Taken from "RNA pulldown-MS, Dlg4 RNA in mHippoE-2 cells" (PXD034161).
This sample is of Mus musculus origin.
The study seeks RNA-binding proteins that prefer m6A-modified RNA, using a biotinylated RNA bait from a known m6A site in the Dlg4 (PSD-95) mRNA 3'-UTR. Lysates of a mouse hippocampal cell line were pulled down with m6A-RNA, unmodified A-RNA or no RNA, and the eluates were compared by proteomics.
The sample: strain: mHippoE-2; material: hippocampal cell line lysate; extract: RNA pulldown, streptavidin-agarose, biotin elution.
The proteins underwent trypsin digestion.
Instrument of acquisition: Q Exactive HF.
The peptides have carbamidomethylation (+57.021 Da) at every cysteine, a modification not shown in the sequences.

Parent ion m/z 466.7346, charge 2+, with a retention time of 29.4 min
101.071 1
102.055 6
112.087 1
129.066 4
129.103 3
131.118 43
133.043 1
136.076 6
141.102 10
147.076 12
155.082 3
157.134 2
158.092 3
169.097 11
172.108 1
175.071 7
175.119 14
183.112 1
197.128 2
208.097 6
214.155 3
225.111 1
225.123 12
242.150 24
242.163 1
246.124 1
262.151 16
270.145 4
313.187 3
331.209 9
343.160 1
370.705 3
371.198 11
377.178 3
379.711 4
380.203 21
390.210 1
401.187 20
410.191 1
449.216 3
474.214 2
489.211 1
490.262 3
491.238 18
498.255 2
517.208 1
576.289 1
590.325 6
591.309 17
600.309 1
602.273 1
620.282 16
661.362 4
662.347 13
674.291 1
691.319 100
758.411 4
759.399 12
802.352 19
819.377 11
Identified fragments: 175.119 y1 +R; 331.209 y3 +GV; 491.238 y4 +C; 246.124 y4++; 620.282 y5 +E; 691.319 y6 +A; 819.377 y7 +Q; 410.191 y7++; 242.150 b2 +LQ; 313.187 b3 +A; 158.092 y1-NH3; 474.214 y4-NH3; 602.273 y5-H2O; 674.291 y6-NH3; 802.352 y7-NH3; 401.187 y7-H2O++; 225.123 b2-NH3; 214.155 a2; 101.071 imm(Q); 102.055 imm(E); 112.087 imm(R-NH3); 133.043 imm(C(cam))
Top hit: LQAECGVR
Estimated confidence: 99%
Formula: C37H65N13O13S | Share of listed intensity explained: 52% | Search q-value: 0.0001 | Protein: Death-associated protein kinase 3 (Dapk3, O54784) | Organism: Mus musculus | Order taken from the database: G6-V7